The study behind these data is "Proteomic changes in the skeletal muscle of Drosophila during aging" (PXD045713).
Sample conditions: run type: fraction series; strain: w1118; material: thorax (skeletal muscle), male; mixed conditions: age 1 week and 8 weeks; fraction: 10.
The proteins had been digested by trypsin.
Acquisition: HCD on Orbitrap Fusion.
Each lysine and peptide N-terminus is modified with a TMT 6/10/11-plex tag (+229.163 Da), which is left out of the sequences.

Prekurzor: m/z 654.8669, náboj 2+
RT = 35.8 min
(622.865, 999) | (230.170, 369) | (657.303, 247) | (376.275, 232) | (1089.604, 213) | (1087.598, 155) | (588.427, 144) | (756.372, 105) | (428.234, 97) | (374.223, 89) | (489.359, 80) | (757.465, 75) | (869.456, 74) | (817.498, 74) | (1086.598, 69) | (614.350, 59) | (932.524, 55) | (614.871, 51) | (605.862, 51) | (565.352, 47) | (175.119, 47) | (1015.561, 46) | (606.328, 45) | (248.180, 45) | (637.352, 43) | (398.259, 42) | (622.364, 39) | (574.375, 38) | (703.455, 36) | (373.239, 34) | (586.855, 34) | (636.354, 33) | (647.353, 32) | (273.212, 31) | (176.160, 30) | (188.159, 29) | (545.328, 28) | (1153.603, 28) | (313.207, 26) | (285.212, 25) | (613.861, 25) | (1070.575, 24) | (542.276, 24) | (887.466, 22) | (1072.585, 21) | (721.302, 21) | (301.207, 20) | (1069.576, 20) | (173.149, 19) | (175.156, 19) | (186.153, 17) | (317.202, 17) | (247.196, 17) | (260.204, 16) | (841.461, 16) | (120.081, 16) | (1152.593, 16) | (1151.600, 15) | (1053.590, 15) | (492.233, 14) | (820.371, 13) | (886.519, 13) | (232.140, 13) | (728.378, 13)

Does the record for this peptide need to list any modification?
Yes, it is modified: oxidation on M1.

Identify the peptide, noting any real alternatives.
- M[+15.9949]DNDVIK 99%

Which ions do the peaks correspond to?
230.170 is intact tag, 376.275 is y1, 428.234 is b2-64, 489.359 is y2, 492.233 is b2, 542.276 is b3-64, 588.427 is y3, 622.865 is precursor-64^2, 657.303 is b4-64, 703.455 is y4, 721.302 is b4, 756.372 is b5-64, 817.498 is y5, 820.371 is b5, 869.456 is b6-64, 932.524 is y6

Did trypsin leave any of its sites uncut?
There are none.

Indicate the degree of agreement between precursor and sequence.
Against the calculated m/z of 654.8653, the error is +2.4 ppm.

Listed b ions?
b2, b4 and b5.

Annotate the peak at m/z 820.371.
Assignment for m/z 820.371: b5, i.e. the first 5 residues (MDNDV), charge 1+.